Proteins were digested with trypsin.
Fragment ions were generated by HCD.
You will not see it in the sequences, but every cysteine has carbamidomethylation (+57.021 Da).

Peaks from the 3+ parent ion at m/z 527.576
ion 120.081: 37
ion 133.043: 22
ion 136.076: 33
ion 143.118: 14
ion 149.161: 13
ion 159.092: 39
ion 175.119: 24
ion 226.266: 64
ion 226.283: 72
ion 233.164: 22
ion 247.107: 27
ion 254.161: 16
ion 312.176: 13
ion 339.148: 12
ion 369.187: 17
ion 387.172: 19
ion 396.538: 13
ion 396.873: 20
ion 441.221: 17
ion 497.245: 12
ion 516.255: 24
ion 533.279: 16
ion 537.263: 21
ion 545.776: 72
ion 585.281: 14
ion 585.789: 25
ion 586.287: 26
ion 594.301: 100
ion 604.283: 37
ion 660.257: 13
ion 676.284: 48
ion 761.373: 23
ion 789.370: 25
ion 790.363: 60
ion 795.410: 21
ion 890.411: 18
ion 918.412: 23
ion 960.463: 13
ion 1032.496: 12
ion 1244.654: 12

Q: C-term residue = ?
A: R (arginine).

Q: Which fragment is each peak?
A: 790.363 -> y5, 159.092 -> Imm-W, 604.283 -> y4, 136.076 -> Imm-Y, 175.119 -> y1, 516.255 -> y8++, 387.172 -> y5-NH3++, 441.221 -> y3, 312.176 -> y2, 660.257 -> b6-H2O, 960.463 -> y7

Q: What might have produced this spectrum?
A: QYEEAGIWYEHR - very strong

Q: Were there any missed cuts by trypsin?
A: No, none.